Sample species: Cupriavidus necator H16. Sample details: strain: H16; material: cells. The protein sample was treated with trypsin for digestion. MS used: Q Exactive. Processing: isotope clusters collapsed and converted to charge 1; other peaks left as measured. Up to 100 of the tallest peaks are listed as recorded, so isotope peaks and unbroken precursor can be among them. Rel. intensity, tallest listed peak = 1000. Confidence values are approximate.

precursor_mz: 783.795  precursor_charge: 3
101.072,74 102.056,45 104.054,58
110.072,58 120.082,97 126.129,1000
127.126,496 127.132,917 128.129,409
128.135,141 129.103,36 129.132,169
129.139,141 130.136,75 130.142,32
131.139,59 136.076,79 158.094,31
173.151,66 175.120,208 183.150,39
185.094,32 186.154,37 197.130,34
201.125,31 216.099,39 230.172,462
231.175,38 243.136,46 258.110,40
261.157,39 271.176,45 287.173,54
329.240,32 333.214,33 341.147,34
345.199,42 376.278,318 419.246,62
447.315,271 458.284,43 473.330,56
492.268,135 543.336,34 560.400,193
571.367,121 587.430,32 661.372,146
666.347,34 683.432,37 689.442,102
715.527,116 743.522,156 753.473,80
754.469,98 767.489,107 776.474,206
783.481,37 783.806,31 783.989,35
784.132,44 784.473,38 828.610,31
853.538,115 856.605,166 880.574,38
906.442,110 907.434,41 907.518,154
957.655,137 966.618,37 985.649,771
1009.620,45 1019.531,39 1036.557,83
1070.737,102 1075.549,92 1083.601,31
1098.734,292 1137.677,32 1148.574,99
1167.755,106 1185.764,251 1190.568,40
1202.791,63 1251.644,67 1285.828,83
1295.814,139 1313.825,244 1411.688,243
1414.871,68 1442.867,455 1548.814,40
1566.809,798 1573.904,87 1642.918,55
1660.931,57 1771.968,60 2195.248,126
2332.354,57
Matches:
1) [TMT6plex]-K[TMT6plex]GVLEISQEMSELAK[TMT6plex] | 0.99
Modifications: a TMT 6/10/11-plex tag on the N-terminus, a TMT 6/10/11-plex tag on K1 and a TMT 6/10/11-plex tag on K15 | Formula: C95[13C]12H184N21[15N]3O31S | Theoretical neutral mass: 2348.3594 Da | Share of listed intensity explained: 69% | Backbone bonds with an ion: 13 of 14 | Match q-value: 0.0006
Assigned peaks:
ion	m/z
imm Q	101.072
imm E	102.056
imm M	104.054
reporter ion	126.129
reporter ion	127.126
reporter ion	127.132
reporter ion	128.129
reporter ion	128.135
reporter ion	129.132
reporter ion	129.139
reporter ion	130.136
reporter ion	130.142
reporter ion	131.139
internal IS	201.125
internal SQ	216.099
cleaved tag	230.172
cleaved tag iso1	231.175
internal LE	243.136
internal QE	258.110
y1	376.278
y2	447.315
y3	560.400
b1	587.430
y4	689.442
a3	715.527
b3	743.522
y5	776.474
a4	828.610
b4	856.605
y6	907.518
a5	957.655
b5	985.649
y7-17	1019.531
y7	1036.557
a6	1070.737
b6	1098.734
b7-18	1167.755
b7	1185.764
y9	1251.644
a8	1285.828
b8-18	1295.814
b8	1313.825
a9	1414.871
b9	1442.867
b10	1573.904
b11-18	1642.918
b11	1660.931
b12-18	1771.968